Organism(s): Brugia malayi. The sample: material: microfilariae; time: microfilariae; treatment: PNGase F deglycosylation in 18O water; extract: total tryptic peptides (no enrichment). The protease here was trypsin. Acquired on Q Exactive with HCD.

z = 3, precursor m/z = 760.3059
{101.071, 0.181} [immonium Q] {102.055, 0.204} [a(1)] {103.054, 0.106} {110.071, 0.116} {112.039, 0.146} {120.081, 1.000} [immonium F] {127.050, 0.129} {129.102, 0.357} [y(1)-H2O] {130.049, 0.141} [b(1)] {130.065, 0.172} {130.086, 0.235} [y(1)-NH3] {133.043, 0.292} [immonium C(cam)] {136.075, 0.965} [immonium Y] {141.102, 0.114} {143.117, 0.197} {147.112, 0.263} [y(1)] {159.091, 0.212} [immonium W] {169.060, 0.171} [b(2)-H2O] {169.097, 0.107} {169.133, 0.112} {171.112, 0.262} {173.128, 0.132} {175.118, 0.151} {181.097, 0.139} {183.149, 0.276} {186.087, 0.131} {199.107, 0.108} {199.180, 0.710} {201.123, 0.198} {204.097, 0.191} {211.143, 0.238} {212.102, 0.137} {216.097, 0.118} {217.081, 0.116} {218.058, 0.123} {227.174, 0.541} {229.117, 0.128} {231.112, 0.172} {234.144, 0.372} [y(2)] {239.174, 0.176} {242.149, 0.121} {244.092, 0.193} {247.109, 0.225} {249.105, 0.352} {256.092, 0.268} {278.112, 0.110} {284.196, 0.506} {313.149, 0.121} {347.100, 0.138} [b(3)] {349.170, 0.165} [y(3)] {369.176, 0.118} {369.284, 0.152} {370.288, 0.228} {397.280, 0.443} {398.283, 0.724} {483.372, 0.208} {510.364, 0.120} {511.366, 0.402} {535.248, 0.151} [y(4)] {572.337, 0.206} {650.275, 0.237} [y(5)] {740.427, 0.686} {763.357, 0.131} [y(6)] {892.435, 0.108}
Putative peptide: [Acetyl]-SGC[Carbamidomethyl]LDQFNYNC[Carbamidomethyl]DIDWDSK
Estimated confidence: fairly confident, 90%
Formula: C96H135N25O36S2
Monoisotopic mass: 2277.8943 Da
Mass error: +0.7 ppm
Intensity explained: 33%
Backbone bonds with an ion: 8 of 17
Protein: Bm7126 (Bm7126, A0A0J9Y4K9)
Neutral mass: 2277.896 Da